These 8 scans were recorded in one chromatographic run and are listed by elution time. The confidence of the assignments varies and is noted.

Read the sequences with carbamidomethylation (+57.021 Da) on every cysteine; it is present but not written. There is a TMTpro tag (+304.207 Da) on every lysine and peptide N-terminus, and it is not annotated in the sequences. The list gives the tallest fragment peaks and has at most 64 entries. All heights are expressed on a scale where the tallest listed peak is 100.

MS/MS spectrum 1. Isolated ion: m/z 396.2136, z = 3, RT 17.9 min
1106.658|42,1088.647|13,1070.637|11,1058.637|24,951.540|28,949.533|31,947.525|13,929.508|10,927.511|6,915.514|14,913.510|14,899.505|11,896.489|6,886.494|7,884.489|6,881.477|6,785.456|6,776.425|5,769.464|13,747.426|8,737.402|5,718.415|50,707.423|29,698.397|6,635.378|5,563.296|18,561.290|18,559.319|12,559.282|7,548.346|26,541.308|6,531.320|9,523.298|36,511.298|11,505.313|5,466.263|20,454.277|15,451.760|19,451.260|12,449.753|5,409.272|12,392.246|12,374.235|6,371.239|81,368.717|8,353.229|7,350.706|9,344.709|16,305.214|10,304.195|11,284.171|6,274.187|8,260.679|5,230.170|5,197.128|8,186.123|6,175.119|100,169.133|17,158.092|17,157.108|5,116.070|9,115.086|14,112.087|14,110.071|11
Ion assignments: 175.119 [y1 +R]; 274.187 [y2 +V]; 371.239 [y3 +P]; 186.123 [y3++]; 392.246 [b1 +S]; 548.346 [b2 +R]; 635.378 [b3 +S]; 157.108 [y1-H2O]; 158.092 [y1-NH3]; 353.229 [y3-H2O]; 454.277 [y4-H3PO4]; 541.308 [y5-H3PO4]; 531.320 [b2-NH3]; 718.415 [b4-H3PO4]; 112.087 [immonium R-NH3]; 305.214 [whole tag]
ID: SRST(+79.97)PVR (0.98)
Precursor mass error: -0.2 ppm; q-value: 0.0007; Observed mass: 1185.619 Da

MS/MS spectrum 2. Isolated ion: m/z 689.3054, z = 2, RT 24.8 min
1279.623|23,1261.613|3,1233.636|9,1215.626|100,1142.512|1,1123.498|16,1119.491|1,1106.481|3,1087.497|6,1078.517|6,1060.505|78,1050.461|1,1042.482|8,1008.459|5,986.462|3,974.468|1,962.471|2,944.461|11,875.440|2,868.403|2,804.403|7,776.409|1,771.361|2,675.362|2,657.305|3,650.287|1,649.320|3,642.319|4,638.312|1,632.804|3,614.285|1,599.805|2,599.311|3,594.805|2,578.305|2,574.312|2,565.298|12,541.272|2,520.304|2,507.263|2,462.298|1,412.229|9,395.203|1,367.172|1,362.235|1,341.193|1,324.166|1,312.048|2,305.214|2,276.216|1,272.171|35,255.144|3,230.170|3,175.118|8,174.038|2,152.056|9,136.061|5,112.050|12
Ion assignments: 175.118 [y1 +R]; 272.171 [y2 +P]; 362.235 [b1 +G]; 638.312 [b3 +M(+15.99)E]; 868.403 [b5 +TE]; 255.144 [y2-NH3]; 341.193 [y3-H3PO4]; 412.229 [y4-H3PO4]; 541.272 [y5-H3PO4]; 642.319 [y6-H3PO4]; 771.361 [y7-H3PO4]; 574.312 [b3-CH4SO]; 675.362 [b4-CH4SO]; 804.403 [b5-CH4SO]; 875.440 [b6-CH4SO]; 1008.459 [b7-H3PO4]; 657.305 [precursor-CH4SO++]; 305.214 [whole tag]
ID: GM(+15.99)ETEAS(+79.97)PR (0.99)
Precursor mass error: -0.4 ppm; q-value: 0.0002; Observed mass: 1376.596 Da

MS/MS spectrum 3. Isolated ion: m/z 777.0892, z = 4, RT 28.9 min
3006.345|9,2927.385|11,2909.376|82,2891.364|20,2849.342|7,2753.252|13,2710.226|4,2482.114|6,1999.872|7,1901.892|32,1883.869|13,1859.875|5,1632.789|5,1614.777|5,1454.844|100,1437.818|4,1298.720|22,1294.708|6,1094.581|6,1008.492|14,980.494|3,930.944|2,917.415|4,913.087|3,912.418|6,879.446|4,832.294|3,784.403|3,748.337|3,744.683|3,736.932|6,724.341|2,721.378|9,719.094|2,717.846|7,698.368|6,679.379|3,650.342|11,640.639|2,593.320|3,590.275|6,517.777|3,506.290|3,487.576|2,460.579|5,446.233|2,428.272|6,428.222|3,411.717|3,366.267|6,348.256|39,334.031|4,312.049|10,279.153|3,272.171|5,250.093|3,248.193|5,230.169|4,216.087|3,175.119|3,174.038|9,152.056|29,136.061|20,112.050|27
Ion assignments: 175.119 [y1 +R]; 272.171 [y2 +P]; 428.272 [y3 +R]; 784.403 [y7]; 1094.581 [y10 +PGR]; 460.579 [y12+++ +RE]; 506.290 [b3 +GGS]; 593.320 [b4 +S]; 650.342 [b5 +G]; 721.378 [b6 +A]; 879.446 [b8 +TG]; 1008.492 [b9 +E]; 980.494 [y9-NH3]; 1999.872 [y18-H3PO4]
ID: GGSSGATGEPGDS(+79.97)S(+79.97)DREPGRPSGDRPR (0.90)
Precursor mass error: +0.2 ppm; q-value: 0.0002; Observed mass: 3104.328 Da

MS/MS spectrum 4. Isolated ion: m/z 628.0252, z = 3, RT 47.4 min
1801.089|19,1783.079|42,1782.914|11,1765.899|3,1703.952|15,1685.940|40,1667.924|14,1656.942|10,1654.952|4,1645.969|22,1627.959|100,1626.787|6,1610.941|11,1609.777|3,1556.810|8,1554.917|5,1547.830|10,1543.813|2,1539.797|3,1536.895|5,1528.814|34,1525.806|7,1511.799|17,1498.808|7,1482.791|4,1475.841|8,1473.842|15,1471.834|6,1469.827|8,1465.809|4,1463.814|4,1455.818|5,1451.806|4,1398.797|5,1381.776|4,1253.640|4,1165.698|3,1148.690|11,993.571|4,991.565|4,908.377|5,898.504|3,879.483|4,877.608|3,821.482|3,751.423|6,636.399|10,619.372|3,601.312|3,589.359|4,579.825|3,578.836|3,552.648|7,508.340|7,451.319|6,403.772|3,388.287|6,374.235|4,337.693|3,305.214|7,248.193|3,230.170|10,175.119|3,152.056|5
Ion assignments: 451.319 [y1 +K]; 508.340 [y2 +G]; 636.399 [y3 +Q]; 751.423 [y4 +D]; 879.483 [y5 +Q]; 619.372 [y3-NH3]; 403.772 [b2-H3PO4++]; 1148.690 [b5-H3PO4]; 305.214 [whole tag]
ID: S(+79.97)KVQDQGK (0.90)
Precursor mass error: -0.3 ppm; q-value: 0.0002; Observed mass: 1881.054 Da

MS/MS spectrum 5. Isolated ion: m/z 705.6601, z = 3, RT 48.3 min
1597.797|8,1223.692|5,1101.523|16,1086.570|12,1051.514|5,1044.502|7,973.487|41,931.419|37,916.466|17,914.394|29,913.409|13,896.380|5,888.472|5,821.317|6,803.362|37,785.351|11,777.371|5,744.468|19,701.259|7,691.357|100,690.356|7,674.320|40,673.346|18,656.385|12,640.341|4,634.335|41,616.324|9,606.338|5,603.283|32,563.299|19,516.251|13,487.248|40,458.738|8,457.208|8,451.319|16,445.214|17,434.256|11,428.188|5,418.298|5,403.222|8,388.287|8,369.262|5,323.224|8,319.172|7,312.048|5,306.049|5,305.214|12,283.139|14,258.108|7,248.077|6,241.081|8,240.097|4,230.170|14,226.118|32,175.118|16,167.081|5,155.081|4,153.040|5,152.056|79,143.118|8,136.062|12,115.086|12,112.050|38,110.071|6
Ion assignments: 175.118 [y1 +R]; 319.172 [y3 +GS]; 701.259 [y7]; 434.256 [b1 +E]; 563.299 [b2 +E]; 634.335 [b3 +A]; 691.357 [b4 +G]; 916.466 [b6 +PQ]; 973.487 [b7 +G]; 1086.570 [b8 +I]; 445.214 [y5-H3PO4]; 516.251 [y6-H3PO4]; 603.283 [y7-H3PO4]; 674.320 [y8-H3PO4]; 803.362 [y9-H3PO4]; 931.419 [y10-H3PO4]; 1044.502 [y11-H3PO4]; 1101.523 [y12-H3PO4]; 616.324 [b3-H2O]; 673.346 [b4-H2O]; 606.338 [a3]; 888.472 [a6]; 155.081 [int GP]; 226.118 [int PQ]; 240.097 [int QE-H2O]; 258.108 [int QE]; 283.139 [int GPQ]; 305.214 [whole tag]
ID: EEAGPQGIQEASAGS(+79.97)GSR (0.90); else EEAGPQGIQEASAGSGS(+79.97)R (0.05)
Positional isomers that this scan does not fully resolve.
Precursor mass error: -0.8 ppm; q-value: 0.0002; Observed mass: 2113.958 Da

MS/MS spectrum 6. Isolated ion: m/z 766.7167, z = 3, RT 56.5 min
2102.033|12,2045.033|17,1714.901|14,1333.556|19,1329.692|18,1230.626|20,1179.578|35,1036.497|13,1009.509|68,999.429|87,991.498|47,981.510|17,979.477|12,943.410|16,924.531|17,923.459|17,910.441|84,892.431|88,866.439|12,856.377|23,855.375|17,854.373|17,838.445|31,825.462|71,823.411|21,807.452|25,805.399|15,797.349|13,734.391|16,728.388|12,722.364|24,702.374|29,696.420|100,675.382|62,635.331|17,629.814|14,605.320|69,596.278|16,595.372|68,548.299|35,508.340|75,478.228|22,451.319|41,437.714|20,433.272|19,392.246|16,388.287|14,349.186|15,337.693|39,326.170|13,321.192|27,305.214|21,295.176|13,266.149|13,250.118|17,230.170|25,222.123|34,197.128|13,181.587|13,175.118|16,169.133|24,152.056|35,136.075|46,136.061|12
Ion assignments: 451.319 [y1 +K]; 508.340 [y2 +G]; 595.372 [y3 +S]; 696.420 [y4 +T]; 825.462 [y5 +E]; 924.531 [y6 +V]; 433.272 [b1 +Q]; 548.299 [b2 +D]; 635.331 [b3 +S]; 722.364 [b4 +S]; 823.411 [b5 +T]; 910.441 [b6 +S]; 1009.509 [b7 +V]; 807.452 [y5-H2O]; 805.399 [b5-H2O]; 892.431 [b6-H2O]; 991.498 [b7-H2O]; 1179.578 [b9-H3PO4]; 981.510 [a7]; 169.133 [int PV-CO]; 197.128 [int PV]; 326.170 [int PVE]; 305.214 [whole tag]
ID: QDSSTSVTS(+79.97)PVETSGK (0.90); else QDSSTSVT(+79.97)SPVETSGK (0.10)
Positional isomers that this scan does not fully resolve.
Precursor mass error: -0.1 ppm; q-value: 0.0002; Observed mass: 2297.128 Da

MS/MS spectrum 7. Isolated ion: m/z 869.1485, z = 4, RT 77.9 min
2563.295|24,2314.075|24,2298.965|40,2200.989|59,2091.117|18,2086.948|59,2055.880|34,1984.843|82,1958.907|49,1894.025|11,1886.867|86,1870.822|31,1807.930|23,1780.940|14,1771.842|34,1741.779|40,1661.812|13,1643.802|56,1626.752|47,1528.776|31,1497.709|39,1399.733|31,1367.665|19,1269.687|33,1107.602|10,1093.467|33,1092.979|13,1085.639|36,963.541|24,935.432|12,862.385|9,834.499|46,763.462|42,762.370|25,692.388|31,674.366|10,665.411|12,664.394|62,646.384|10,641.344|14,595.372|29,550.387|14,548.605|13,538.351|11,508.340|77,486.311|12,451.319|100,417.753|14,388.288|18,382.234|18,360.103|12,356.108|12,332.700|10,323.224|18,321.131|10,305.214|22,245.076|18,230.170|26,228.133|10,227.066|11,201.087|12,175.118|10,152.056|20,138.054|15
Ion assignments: 451.319 [y1 +K]; 508.340 [y2 +G]; 595.372 [y3 +S]; 762.370 [y4 +S(+79.97)]; 486.311 [b3++ +SKF]; 1497.709 [b7]; 1626.752 [b8 +E]; 1741.779 [b9 +D]; 1870.822 [b10 +E]; 1093.467 [b13++ +DAE]; 664.394 [y4-H3PO4]; 332.700 [y4-H3PO4++]; 763.462 [y5-H3PO4]; 382.234 [y5-H3PO4++]; 834.499 [y6-H3PO4]; 417.753 [y6-H3PO4++]; 963.541 [y7-H3PO4]; 1399.733 [b7-H3PO4]; 1528.776 [b8-H3PO4]; 1643.802 [b9-H3PO4]; 862.385 [b9-H2O++]; 1958.907 [b12-H3PO4]; 201.087 [int AE]; 227.066 [int DE-H2O]; 228.133 [int NL]; 245.076 [int DE]; 360.103 [int DED]; 305.214 [whole tag]
ID: SKFDS(+79.97)DEEDEDAENLEAVS(+79.97)SGK (0.95)
Precursor mass error: +0.6 ppm; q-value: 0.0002; Observed mass: 3472.565 Da

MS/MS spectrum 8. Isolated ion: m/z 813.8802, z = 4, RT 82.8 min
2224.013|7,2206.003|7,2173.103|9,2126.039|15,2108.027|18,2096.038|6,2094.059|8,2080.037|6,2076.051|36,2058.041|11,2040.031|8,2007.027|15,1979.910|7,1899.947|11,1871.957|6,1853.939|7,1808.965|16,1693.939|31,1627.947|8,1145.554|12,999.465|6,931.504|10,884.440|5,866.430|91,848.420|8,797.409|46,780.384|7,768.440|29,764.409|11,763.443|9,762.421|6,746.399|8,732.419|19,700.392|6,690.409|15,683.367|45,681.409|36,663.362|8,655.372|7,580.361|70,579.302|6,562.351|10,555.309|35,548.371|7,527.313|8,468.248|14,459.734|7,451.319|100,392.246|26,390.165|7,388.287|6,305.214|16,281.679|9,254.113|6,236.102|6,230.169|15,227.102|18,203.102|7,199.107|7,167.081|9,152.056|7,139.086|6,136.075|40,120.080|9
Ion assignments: 451.319 [y1 +K]; 580.361 [y2 +E]; 681.409 [y3 +T]; 768.440 [y4 +S]; 931.504 [y5 +Y]; 579.302 [y7++ +PE]; 762.421 [y10++ +RPL]; 1693.939 [y12 +GI]; 1808.965 [y13 +D]; 392.246 [b1 +S]; 555.309 [b2 +Y]; 683.367 [b3 +Q]; 797.409 [b4 +N]; 562.351 [y2-H2O]; 281.679 [y2-H2O++]; 2007.027 [y15-H3PO4]; 2094.059 [y16-H3PO4]; 780.384 [b4-NH3]; 866.430 [b5-H3PO4]; 999.465 [b15-H3PO4++]; 2224.013 [b17-H3PO4]; 527.313 [a2]; 655.372 [a3]; 199.107 [int PE-CO]; 227.102 [int PE]; 390.165 [int PEY]; 136.075 [immonium Y]; 305.214 [whole tag]
ID: SYQNS(+79.97)PSS(+79.97)EDGIRPLPEYSTEK (0.40); else SYQNSPS(+79.97)S(+79.97)EDGIRPLPEYSTEK (0.30); else SYQNS(+79.97)PS(+79.97)SEDGIRPLPEYSTEK (0.25)
Positional isomers that this scan does not fully resolve.
Observed mass: 3251.492 Da

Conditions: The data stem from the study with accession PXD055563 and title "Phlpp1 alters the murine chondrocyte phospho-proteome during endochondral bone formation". The analysed material came from Mus musculus. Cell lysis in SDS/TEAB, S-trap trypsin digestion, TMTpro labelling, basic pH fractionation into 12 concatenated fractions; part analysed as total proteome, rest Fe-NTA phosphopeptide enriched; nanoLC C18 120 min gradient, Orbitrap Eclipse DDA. Sample details: material: chondrocytes; extract: phosphopeptide enriched (Fe-NTA); fraction: 01. Digestion enzyme: trypsin.